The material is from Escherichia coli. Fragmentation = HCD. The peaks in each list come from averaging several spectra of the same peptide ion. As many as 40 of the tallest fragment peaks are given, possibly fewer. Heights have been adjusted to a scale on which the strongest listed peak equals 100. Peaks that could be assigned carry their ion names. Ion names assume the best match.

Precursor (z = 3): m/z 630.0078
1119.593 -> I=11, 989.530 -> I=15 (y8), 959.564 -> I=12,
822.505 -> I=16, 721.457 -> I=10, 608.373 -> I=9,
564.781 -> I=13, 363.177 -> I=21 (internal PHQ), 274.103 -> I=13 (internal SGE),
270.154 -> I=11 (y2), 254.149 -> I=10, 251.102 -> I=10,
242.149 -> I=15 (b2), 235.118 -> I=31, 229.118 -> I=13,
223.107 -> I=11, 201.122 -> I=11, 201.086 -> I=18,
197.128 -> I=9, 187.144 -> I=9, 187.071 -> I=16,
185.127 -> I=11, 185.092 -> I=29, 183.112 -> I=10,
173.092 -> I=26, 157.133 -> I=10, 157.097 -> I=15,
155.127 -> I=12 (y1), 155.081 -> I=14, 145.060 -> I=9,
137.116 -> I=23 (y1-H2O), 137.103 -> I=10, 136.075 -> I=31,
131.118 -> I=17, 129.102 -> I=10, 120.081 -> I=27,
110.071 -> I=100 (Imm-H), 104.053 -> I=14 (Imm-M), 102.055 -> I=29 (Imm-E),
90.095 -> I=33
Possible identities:
1. IQSGELSAIPHQLIMDK[Label:13C(6)15N(2)] | fairly high, 90%
Modifications: a heavy SILAC label on K17
Explained intensity: 35%
Cleavages seen: 4 of 16
From protein: D-tagatose-1,6-bisphosphate aldolase subunit GatZ (gatZ, P0C8J8)
Species: Escherichia coli
Order not shown by the fragments: I1-Q2, S3-I9, P10-M15